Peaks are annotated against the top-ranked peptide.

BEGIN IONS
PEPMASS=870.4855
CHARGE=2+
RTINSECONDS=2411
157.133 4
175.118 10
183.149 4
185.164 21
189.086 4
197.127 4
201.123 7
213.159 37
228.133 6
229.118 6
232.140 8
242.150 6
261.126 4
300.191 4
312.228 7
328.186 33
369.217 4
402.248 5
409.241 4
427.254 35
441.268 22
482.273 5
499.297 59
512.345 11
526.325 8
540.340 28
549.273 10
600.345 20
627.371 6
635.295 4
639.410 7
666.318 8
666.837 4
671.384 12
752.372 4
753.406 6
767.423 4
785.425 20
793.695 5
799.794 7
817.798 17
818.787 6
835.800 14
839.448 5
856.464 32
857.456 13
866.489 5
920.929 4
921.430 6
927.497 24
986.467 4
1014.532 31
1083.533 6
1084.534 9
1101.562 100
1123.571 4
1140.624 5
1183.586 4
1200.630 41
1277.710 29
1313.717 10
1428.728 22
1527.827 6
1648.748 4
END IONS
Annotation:
m/z 175.118: y(1)
m/z 185.164: a(2)
m/z 201.123: int(DL-CO)
m/z 213.159: b(2)
m/z 228.133: int(GLG)
m/z 229.118: int(DL)
m/z 232.140: y(2)
m/z 300.191: int(LVS)
m/z 312.228: b(3)
m/z 328.186: int(LVD)
m/z 402.248: y(4)
m/z 409.241: b(4)-H2O
m/z 427.254: b(4)
m/z 441.268: int(LVDL)
m/z 482.273: y(5)-NH3
m/z 499.297: y(5)
m/z 512.345: a(5)
m/z 540.340: b(5)
m/z 600.345: y(6)
m/z 639.410: b(6)
m/z 671.384: y(7)
m/z 767.423: y(8)-H2O
m/z 785.425: y(8)
m/z 856.464: y(9)
m/z 866.489: b(9)-H2O
m/z 927.497: y(10)
m/z 1014.532: y(11)
m/z 1084.534: y(12)-NH3
m/z 1101.562: y(12)
m/z 1140.624: b(12)
m/z 1200.630: y(13)
m/z 1313.717: y(14)
m/z 1428.728: y(15)
Hits:
1. VLVDLVSSAANATPGLGR, probability 0.99
PTMs: none; Formula: C75H130N22O25; Precursor error: -0.7 ppm; Matched intensity: 75%; Cleavages seen: 15 of 17; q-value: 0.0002; Precursor neutral mass: 1738.956 Da; Order not shown by the fragments: V1-L2, G15-L16

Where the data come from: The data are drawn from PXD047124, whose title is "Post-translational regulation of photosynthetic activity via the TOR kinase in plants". Sample from Nicotiana benthamiana. Sample details: material: leaf; treatment: AZD-8055 (TOR inhibitor); dose: 10 µM. The proteins were cleaved with trypsin. Fragmentation by HCD; spectra measured on Q Exactive.